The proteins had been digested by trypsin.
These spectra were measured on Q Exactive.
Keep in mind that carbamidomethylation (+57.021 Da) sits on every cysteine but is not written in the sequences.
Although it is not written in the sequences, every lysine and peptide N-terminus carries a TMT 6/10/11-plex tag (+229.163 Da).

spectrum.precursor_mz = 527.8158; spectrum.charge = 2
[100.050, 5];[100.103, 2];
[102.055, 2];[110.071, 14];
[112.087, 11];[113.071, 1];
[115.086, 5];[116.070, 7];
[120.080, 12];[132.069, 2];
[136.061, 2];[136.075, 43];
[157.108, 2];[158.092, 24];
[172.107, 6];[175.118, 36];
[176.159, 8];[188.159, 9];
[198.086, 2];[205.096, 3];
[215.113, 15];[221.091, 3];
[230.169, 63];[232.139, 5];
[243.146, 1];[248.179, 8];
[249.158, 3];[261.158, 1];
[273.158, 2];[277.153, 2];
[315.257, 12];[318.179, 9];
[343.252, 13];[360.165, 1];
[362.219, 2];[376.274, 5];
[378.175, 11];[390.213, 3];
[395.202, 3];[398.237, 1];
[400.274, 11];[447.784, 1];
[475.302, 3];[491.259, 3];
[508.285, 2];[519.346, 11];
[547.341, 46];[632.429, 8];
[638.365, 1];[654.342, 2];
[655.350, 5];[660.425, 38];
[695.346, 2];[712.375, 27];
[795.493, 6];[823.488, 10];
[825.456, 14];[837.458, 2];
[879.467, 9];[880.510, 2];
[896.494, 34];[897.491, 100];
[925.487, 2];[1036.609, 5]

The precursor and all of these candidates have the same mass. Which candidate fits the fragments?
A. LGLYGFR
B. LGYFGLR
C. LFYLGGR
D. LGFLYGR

D, namely LGFLYGR. b and y ions matched to peaks: 6 for A, 6 for B, 6 for C and 12 for D.

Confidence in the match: confident, 99%
Explained peaks:
175.118  y1+
232.139  y2+
395.202  y3+
508.285  y4+
655.350  y5+
712.375  y6+
343.252  b1+
400.274  b2+
547.341  b3+
660.425  b4+
823.488  b5+
880.510  b6+
157.108  y1-H2O+
158.092  y1-NH3+
215.113  y2-NH3+
378.175  y3-NH3+
491.259  y4-NH3+
695.346  y6-NH3+
315.257  a1+
519.346  a3+
632.429  a4+
795.493  a5+
205.096  int(GF)
221.091  int(YG)
249.158  int(LY-CO)
261.158  int(FL)
277.153  int(LY)
318.179  int(GFL)
112.087  R-NH3 immonium
120.080  F immonium
136.075  Y immonium
230.169  whole tag